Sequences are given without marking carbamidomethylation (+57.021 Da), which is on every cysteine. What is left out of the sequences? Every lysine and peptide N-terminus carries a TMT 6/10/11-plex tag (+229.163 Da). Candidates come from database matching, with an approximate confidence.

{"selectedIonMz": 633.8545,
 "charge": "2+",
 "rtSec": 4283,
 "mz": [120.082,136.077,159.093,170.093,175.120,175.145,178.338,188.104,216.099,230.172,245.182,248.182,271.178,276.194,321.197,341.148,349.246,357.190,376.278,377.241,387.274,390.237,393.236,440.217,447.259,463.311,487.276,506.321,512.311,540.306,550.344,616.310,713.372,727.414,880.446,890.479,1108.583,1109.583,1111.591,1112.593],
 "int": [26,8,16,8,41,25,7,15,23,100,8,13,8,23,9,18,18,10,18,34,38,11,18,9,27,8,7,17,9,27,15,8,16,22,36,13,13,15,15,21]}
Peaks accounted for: y1 (175.120), y3 (387.274), y7 (727.414), y8 (890.479), b1 (377.241), b2 (540.306), b6 (880.446), y2-NH3 (271.178), a1 (349.246), a2 (512.311), int PAGD (341.148), int PAGDV (440.217), F immonium (120.082), Y immonium (136.077), whole tag (230.172)
Proposed peptide: FYPAGDVLR
Posterior probability: 99%
Close rivals: n/a
Molecular formula: C57[13C]4H92N13[15N]O15; Monoisotopic mass: 1265.6971 Da; Mass error: -2.1 ppm; Matched intensity: 53%; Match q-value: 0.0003; Source protein: IgGFc-binding protein (FCGBP, Q9Y6R7); Position in protein: 184-192; Species: Homo sapiens; Neutral mass: 1265.694 Da; Stretches of unproven order: P3-D6, V7-L8

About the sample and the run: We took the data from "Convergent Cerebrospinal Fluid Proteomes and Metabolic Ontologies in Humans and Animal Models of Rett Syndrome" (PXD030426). Species in the dataset: Homo sapiens and Rattus norvegicus. The peptides come from proteins digested with trypsin. How were the spectra acquired? On Orbitrap Fusion Lumos, using HCD.